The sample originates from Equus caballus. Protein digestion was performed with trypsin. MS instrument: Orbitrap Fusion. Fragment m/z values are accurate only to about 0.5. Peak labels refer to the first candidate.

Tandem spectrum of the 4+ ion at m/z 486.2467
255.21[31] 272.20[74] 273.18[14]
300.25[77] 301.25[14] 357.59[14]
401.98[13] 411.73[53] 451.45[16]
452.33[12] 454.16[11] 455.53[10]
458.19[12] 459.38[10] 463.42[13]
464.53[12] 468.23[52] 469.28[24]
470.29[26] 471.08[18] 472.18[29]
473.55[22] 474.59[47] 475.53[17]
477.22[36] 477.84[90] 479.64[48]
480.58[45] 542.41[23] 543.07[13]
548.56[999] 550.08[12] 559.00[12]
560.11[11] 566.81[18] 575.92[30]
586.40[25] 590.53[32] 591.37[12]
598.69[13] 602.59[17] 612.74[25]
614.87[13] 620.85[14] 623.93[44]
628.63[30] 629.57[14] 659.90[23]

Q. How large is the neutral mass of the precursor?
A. A neutral mass of 1940.958 Da follows from (m/z − 1.00728) × 4.

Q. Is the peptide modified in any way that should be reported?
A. No, none.

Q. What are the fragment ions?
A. 586.40 y5; 659.90 y12(2+); 300.25 b2 +WL; 272.20 a2; 548.56 y15(3+) or b10-H2O(2+)

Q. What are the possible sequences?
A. WLPVQDSGTEDKKPGER [98%]